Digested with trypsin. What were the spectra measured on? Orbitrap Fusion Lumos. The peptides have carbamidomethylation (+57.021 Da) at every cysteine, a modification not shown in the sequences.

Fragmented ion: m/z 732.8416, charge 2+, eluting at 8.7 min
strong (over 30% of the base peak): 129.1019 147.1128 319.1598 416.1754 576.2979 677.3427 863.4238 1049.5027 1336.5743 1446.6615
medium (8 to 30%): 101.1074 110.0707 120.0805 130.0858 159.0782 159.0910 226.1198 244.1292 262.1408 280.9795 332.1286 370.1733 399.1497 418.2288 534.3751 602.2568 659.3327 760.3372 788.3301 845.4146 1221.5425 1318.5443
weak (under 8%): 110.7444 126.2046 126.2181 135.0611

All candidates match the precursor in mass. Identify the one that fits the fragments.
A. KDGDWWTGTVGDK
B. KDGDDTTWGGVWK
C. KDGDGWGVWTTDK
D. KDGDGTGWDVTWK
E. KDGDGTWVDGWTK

Answer: A

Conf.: confident, 99%
Interpreted peaks: 101.1074 is a(1) | 129.1019 is y(1)-H2O | 130.0858 is y(1)-NH3 | 147.1128 is y(1) | 159.0910 is imm(W) | 226.1198 is b(2)-H2O | 244.1292 is b(2) | 262.1408 is y(2) | 319.1598 is y(3) | 399.1497 is b(4)-NH3 | 416.1754 is b(4) | 418.2288 is y(4) | 576.2979 is y(6) | 602.2568 is b(5) | 659.3327 is y(7)-H2O | 677.3427 is y(7) | 760.3372 is a(6) | 788.3301 is b(6) | 845.4146 is y(8)-H2O | 863.4238 is y(8) | 1049.5027 is y(9) | 1221.5425 is y(11) | 1336.5743 is y(12)